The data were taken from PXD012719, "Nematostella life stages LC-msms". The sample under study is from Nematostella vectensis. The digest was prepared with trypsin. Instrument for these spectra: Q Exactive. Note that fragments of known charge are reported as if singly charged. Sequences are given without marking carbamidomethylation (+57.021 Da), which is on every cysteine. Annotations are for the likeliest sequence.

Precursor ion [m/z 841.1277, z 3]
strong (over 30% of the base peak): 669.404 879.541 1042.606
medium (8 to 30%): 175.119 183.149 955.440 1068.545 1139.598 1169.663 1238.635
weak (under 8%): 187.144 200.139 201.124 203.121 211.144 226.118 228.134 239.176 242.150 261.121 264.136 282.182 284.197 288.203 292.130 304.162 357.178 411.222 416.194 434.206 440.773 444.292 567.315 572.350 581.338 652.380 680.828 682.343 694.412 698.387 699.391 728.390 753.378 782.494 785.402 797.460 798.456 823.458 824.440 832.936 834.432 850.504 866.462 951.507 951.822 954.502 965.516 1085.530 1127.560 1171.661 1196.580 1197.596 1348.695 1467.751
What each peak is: 175.12 is y1 +R; 288.20 is y2 +L; 444.29 is y4 +GV; 572.35 is y5 +Q; 669.40 is y6 +P; 782.49 is y7 +I; 879.54 is y8 +P; 1042.61 is y9 +Y; 284.20 is b3 +VAI; 694.41 is b7; 850.50 is b9 +GV; 1238.64 is b13; 652.38 is y6-NH3; 183.15 is int IP-CO; 211.14 is int IP; 226.12 is int PQ; 242.15 is int LQ; 264.14 is int QY-CO; 282.18 is int AIP; 292.13 is int QY; 357.18 is int DLQ; 411.22 is int PLAE; 567.32 is int PLAEGV
Candidate peptides:
  VAIPLAEGVDASDLQYPIPQGVLR, 99%
Mods: none; Formula: C114H185N29O35; Precursor mass error: +1.0 ppm; Intensity explained: 66%; Bond coverage: 12 of 23; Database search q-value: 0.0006; Protein's organism: Nematostella vectensis